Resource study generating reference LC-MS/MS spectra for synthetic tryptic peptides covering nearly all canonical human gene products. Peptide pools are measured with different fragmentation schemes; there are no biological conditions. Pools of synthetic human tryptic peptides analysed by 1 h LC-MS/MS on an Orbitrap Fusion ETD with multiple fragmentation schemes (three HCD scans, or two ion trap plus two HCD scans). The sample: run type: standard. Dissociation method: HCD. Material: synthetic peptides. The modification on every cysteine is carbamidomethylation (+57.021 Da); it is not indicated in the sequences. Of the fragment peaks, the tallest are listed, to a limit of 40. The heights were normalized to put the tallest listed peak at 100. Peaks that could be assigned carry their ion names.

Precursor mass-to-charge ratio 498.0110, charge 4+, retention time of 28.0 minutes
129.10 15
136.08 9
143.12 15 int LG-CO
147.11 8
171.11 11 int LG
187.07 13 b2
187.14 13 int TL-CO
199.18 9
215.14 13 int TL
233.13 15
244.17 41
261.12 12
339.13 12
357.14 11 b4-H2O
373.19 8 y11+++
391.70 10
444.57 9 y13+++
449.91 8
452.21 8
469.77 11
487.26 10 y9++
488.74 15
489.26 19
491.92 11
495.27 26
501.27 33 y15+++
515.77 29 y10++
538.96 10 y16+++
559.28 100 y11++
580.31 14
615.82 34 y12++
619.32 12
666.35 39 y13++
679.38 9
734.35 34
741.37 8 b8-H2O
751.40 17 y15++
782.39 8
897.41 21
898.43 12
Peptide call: EGSTLGLTISGGTDKDGKPR - 90%
Calculated mass: 1988.0174 Da
Mass error: -1.3 ppm
Intensity explained: 52%
Observed mass: 1988.015 Da
Order not shown by the fragments: E1-G2, S3-T4, G6-L7, G12-R20